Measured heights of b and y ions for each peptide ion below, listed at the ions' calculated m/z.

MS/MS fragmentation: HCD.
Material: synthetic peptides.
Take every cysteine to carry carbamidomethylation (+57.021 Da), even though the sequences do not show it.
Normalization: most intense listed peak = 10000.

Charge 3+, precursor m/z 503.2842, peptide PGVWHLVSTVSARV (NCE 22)
118.086,748 y1
155.081,687 b2
254.150,332 b3
266.166,588 y5^2+
274.187,119 y2
289.148,2532 b5^2+
316.690,487 y6^2+
345.224,891 y3
345.690,8862 b6^2+
360.206,514 y7^2+
395.224,10000 b7^2+
409.740,221 y8^2+
432.257,6523 y4
438.740,3203 b8^2+
466.282,387 y9^2+
489.264,2314 b9^2+
531.325,3198 y5
534.812,742 y10^2+
538.798,1066 b10^2+
577.288,2791 b5
582.314,576 b11^2+
627.851,809 y11^2+
632.373,2344 y6
677.385,899 y12^2+
690.372,1749 b6
705.896,3044 y13^2+
719.405,8916 y7
789.441,792 b7
818.473,2827 y8
876.473,338 b8
931.557,361 y9
977.520,349 b9

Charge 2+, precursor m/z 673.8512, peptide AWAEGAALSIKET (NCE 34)
120.066,825 y1
249.108,299 y2
258.124,10000 b2
329.161,2546 b3
377.203,4512 y3
458.203,235 b4
490.287,865 y4
515.225,329 b5
577.319,1918 y5
586.262,644 b6
657.299,497 b7
690.403,1033 y6
761.440,809 y7
832.477,300 y8
889.499,1510 y9
970.499,1176 b10
1018.542,1366 y10
1089.579,3040 y11

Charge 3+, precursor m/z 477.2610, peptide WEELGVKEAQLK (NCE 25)
147.113,3433 y1
260.197,1130 y2
316.129,600 b2
358.719,796 y6^2+
388.255,349 y3
436.764,635 y8^2+
459.293,390 y4
493.306,1578 y9^2+
557.827,4312 y10^2+
588.335,1415 y5
622.348,10000 y11^2+
642.335,482 b11^2+
716.430,623 y6
815.499,262 y7
872.520,332 y8

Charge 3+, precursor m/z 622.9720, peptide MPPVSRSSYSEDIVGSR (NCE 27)
175.119,445 y1
229.101,546 b2
319.172,291 y3
326.153,119 b3
418.241,421 y4
512.254,126 b5
531.325,554 y5
646.352,311 y6
668.796,81 b12^2+
721.847,244 y13^2+
771.381,554 y14^2+
775.394,149 y7
819.908,10000 y15^2+
862.427,114 y8
868.434,3123 y16^2+

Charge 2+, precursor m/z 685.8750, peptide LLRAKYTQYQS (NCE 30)
106.050,653 y1
227.175,1472 b2
234.108,8770 y2
383.277,3638 b3
397.172,5283 y3
423.763,934 b7^2+
454.314,1786 b4
487.793,4497 b8^2+
525.230,718 y4
569.324,9346 b9^2+
572.791,442 y9^2+
582.409,6470 b5
626.278,1189 y5
629.333,501 y10^2+
745.472,5312 b6
789.341,579 y6
846.520,3298 b7
974.578,10000 b8
988.473,451 y8
1137.641,7129 b9
1144.575,571 y9